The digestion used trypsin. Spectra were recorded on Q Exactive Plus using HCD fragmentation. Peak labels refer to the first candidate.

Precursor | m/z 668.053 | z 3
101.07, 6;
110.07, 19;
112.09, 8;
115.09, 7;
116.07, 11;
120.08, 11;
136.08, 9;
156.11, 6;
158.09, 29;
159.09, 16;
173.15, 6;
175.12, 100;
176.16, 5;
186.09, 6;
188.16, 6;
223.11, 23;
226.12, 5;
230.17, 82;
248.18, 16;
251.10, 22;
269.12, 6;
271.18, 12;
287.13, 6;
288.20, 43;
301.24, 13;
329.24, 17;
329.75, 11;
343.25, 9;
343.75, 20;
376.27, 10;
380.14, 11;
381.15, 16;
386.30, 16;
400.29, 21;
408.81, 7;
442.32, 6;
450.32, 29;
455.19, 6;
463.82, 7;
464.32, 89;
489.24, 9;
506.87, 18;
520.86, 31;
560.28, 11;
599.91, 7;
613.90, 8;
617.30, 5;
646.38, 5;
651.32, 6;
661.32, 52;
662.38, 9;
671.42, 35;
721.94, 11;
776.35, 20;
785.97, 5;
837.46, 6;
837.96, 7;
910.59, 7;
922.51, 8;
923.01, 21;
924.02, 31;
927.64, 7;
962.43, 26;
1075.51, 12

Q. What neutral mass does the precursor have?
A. By the relation M = (m/z − 1.00728) × 3, M is 2001.137 Da.

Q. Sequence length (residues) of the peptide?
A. 13 residues in total.

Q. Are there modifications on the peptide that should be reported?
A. Yes, it has a TMT 6/10/11-plex tag on the N-terminus and a TMT 6/10/11-plex tag on K2.

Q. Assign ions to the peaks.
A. 175.12 y_1 | 489.24 y_4 | 560.28 y_5 | 661.32 y_6 | 776.35 y_7 | 962.43 y_8 | 1075.51 y_9 | 837.46 y_12^2+ | 329.24 b_1 | 343.75 b_2^2+ | 400.29 b_3^2+ | 927.64 b_4 | 464.32 b_4^2+ | 520.86 b_5^2+ | 613.90 b_6^2+ | 671.42 b_7^2+ | 721.94 b_8^2+ | 785.97 b_10^2+ | 158.09 y_1-NH3 | 287.13 y_2-NH3 | 301.24 a_1 | 662.38 precursor-NH3^3+ | 186.09 int GQ | 101.07 imm(Q) | 112.09 imm(R-NH3) | 159.09 imm(W) | 230.17 intact tag | 837.96 y_12^2+ M+1

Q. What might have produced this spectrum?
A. {"[TMT6plex]-VK[TMT6plex]LQIWDTAGQER": 0.99}

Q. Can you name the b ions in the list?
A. b1, b2, b3, b4, b5, b6, b7, b8 and b10.